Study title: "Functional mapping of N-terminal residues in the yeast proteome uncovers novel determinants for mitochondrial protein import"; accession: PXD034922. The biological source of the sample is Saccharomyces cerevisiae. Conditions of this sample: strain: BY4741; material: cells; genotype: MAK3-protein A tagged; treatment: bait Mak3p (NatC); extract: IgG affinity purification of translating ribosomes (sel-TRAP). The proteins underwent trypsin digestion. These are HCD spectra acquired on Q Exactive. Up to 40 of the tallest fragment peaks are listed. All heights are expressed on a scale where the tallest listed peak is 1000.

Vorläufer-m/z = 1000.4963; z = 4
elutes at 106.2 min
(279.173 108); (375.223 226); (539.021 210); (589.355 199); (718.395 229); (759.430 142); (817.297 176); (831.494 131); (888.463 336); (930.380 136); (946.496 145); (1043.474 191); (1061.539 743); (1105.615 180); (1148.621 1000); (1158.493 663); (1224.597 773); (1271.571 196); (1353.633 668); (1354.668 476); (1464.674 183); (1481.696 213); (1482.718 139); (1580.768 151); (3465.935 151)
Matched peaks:
mz,ion
375.223,y(3)+
589.355,y(5)+
718.395,y(6)+
831.494,y(7)+
946.496,y(8)+
1061.539,y(9)+
1224.597,y(10)+
1353.633,y(11)+
1481.696,y(12)+
1580.768,y(13)+
759.430,b(7)+
888.463,b(8)+
1148.621,b(10)+
1464.674,y(12)-NH3+
Top hit: SKIDTLTELFPDWTSDDLIDIVQEYDDLETIIDK [probable, 90%]
Monoisotopic mass: 3997.9460 Da
Precursor mass error: +2.5 ppm
Protein: RNA polymerase II degradation factor 1 (DEF1, P35732)
Position in protein: 24-57
Measured neutral mass: 3997.956 Da
Stretches of unproven order: S1-T7, L9-F10, P11-I21, T30-I31, I32-K34